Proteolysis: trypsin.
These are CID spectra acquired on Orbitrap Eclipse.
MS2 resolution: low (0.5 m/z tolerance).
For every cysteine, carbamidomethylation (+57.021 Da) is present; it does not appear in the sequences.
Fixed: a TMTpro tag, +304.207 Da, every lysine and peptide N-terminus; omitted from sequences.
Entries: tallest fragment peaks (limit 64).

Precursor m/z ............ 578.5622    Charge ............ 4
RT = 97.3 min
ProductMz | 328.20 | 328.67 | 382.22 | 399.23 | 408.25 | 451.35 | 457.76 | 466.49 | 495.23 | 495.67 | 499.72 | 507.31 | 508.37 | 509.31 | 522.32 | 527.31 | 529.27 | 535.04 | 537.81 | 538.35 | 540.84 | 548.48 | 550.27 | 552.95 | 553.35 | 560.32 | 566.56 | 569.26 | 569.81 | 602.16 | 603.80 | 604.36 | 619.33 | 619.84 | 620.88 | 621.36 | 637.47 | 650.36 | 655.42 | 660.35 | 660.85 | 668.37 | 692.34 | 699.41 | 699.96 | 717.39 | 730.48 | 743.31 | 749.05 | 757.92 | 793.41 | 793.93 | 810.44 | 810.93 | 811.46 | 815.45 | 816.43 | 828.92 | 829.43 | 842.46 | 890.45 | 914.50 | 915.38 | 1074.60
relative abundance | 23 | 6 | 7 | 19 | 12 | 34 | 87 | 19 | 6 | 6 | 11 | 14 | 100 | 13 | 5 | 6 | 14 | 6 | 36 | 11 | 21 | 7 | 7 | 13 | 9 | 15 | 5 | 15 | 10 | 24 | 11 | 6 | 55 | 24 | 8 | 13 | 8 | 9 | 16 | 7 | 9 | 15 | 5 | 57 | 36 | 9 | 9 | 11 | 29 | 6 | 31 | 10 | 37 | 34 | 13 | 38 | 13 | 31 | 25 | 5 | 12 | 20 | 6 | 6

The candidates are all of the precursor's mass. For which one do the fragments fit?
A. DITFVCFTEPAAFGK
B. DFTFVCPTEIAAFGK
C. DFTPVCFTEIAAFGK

B, namely DFTFVCPTEIAAFGK. Matching b and y ions: 6 for A, 12 for B and 6 for C.

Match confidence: very high
Peak annotations: y1 +K at 451.35, y2 +G at 508.37, y3 +F at 655.42, y3 2+ at 328.20, y9 2+ at 619.33, y10 2+ +C at 699.41, b3 +DFT at 668.37, b4 +F at 815.45, b5 +V at 914.50, b5 2+ at 457.76, b6 +C at 1074.60, b6 2+ at 537.81, b10 2+ at 757.92, b11 2+ +A at 793.41, b12 2+ +A at 828.92, b3-H2O at 650.36, b9-H2O 2+ at 692.34, y11 2+ or b10-H2O 2+ at 749.05, y2 M+1 at 509.31, b4 M+1 at 816.43, b5 M+1 at 915.38